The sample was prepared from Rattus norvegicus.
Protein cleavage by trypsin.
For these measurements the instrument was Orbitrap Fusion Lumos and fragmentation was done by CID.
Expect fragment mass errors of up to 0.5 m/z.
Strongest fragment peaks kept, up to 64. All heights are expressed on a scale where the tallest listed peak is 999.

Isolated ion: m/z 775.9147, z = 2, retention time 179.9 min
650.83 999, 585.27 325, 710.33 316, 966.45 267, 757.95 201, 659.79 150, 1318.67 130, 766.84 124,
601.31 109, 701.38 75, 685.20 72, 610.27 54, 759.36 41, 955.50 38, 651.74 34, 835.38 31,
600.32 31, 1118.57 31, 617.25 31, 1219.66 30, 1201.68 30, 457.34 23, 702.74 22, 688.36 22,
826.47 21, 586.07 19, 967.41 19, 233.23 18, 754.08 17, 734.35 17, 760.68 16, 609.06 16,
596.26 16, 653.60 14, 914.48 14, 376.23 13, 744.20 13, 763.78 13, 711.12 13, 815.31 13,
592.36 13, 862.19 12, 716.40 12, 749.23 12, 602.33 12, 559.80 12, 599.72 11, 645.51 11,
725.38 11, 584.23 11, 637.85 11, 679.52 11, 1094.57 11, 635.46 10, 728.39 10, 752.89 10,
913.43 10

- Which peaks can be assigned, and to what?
  966.45: y9
457.34: b2
585.27: b3
826.47: b6
955.50: b7
1118.57: b8
1219.66: b9
1318.67: b10
1201.68: b9-18
766.84: parent-18^2
967.41: y9 13C

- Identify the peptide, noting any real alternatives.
  (tmt)-NLQPGSEYTVTL
ID confidence: 99%

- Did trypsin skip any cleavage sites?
  No.

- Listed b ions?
  b2, b3, b6, b7, b8, b9 and b10.

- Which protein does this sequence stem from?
  Fibronectin (Fn1, P04937), residues 1054 to 1065.

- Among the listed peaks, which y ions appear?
  y9.